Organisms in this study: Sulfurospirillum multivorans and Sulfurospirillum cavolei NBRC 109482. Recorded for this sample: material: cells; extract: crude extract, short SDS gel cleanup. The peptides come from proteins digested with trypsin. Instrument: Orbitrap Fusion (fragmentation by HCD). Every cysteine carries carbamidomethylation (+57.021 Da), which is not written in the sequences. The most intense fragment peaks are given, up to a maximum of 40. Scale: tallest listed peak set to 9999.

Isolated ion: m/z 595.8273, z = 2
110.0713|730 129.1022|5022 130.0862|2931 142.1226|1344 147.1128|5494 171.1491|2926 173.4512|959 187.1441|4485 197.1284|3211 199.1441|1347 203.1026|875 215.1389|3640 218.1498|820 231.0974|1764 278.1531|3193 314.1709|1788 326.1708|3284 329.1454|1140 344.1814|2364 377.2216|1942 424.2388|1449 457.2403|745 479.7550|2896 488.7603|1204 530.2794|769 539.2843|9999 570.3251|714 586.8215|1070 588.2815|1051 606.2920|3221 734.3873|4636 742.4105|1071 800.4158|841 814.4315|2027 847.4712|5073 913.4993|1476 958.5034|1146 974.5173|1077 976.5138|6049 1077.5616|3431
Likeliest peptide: ITELKNDVMK
How sure: near certain, 99%
Other candidates: n/a
Modified residues: none | Chemical formula: C51H91N13O17S | Calculated mass: 1189.6377 Da | Precursor error: +2.0 ppm | Bonds covered: 8 of 9 | Protein match: DUF5644 domain-containing protein (SMUL_1336, A0AA86E2A7) | Protein positions: 197-206 | Species: Sulfurospirillum multivorans | Precursor neutral mass: 1189.640 Da
Peak labels:
  129.1022 y1-H2O
  130.0862 y1-NH3
  147.1128 y1
  187.1441 a2
  197.1284 b2-H2O
  203.1026 int TE-CO
  215.1389 b2
  231.0974 int TE
  278.1531 y2
  326.1708 b3-H2O
  329.1454 int NDV
  344.1814 b3
  377.2216 y3
  424.2388 y7++
  457.2403 int KNDV
  479.7550 y8-H2O++
  488.7603 y8++
  530.2794 y9-H2O++
  539.2843 y9++
  586.8215 precursor-H2O++
  588.2815 y5-H2O
  606.2920 y5
  734.3873 y6
  814.4315 b7
  847.4712 y7
  913.4993 b8
  958.5034 y8-H2O
  976.5138 y8
  1077.5616 y9